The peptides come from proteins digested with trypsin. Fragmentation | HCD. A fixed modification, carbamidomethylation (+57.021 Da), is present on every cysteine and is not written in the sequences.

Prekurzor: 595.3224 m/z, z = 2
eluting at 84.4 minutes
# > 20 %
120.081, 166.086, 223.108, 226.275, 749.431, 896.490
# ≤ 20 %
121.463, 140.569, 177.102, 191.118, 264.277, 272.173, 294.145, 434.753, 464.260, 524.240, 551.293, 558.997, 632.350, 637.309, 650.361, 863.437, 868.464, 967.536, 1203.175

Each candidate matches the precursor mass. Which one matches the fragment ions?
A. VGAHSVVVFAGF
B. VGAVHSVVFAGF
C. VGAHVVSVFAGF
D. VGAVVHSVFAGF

B, sequence VGAVHSVVFAGF. Count the b and y ions that match: 8 for A, 10 for B, 8 for C and 8 for D.

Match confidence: 0.99
Peaks accounted for:
| m/z | ion |
|---|---|
| 120.08 | immonium F |
| 166.09 | y1 |
| 223.11 | y2 |
| 749.43 | b8 |
| 896.49 | b9 |
| 650.36 | b7 |
| 632.35 | b7-H2O |
| 967.54 | b10 |
| 551.29 | b6 |
| 294.15 | y3 |
| 464.26 | b5 |
| 863.44 | y8 |